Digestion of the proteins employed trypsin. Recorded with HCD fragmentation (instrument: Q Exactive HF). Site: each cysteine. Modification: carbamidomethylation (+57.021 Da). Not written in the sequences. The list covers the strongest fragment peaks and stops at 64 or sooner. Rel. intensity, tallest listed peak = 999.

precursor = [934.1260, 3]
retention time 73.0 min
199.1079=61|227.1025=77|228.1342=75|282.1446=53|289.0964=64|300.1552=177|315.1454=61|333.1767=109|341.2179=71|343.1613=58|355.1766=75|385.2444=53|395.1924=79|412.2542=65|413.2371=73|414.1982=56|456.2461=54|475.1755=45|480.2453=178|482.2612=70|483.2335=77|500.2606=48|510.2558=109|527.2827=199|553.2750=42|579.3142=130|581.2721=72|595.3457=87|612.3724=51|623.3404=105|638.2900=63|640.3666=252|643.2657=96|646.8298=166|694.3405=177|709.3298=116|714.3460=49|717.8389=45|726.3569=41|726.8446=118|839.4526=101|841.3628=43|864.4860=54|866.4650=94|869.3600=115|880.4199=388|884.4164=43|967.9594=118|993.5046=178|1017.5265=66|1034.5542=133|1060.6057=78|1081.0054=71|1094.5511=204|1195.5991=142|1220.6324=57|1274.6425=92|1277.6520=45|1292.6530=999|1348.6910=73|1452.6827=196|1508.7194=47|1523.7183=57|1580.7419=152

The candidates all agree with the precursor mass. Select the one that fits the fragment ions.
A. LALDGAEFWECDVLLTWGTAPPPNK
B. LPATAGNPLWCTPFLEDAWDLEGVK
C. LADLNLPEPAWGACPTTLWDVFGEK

Option C: LADLNLPEPAWGACPTTLWDVFGEK.

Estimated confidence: secure
Assigned peaks: {"y11": 1292.6530, "y7": 880.4199, "b6": 640.3666, "y9": 1094.5511, "b5": 527.2827, "y12": 1452.6827, "y8": 993.5046, "y4": 480.2453, "b3": 300.1552, "y6": 694.3405, "y11²⁺": 646.8298, "y14": 1580.7419, "y10": 1195.5991, "b10": 1034.5542, "y5": 579.3142, "y12²⁺": 726.8446, "y17²⁺": 967.9594, "b5-NH3": 510.2558, "y3": 333.1767, "b6-NH3": 623.3404, "PAWGAC internal": 643.2657, "b8": 866.4650, "y11-H2O": 1274.6425, "PEPA internal": 395.1924, "PAWGA internal": 483.2335, "PE internal": 227.1025, "LN internal": 228.1342, "PAW internal": 355.1766, "b4": 413.2371, "b13": 1348.6910, "PEPAW internal": 581.2721, "LNL internal": 341.2179, "y19²⁺": 1081.0054, "b10-NH3": 1017.5265, "GAC internal": 289.0964, "PEPAWG internal": 638.2900, "AWG internal": 315.1454, "PT internal": 199.1079, "DLN internal": 343.1613, "b11": 1220.6324, "y13": 1523.7183, "ADLN internal": 414.1982, "DLNL internal": 456.2461, "a4": 385.2444, "b3-H2O": 282.1446, "a6": 612.3724, "PTTLWD internal": 714.3460, "b14": 1508.7194, "b12": 1277.6520, "WGAC internal": 475.1755, "y12-H2O²⁺": 717.8389}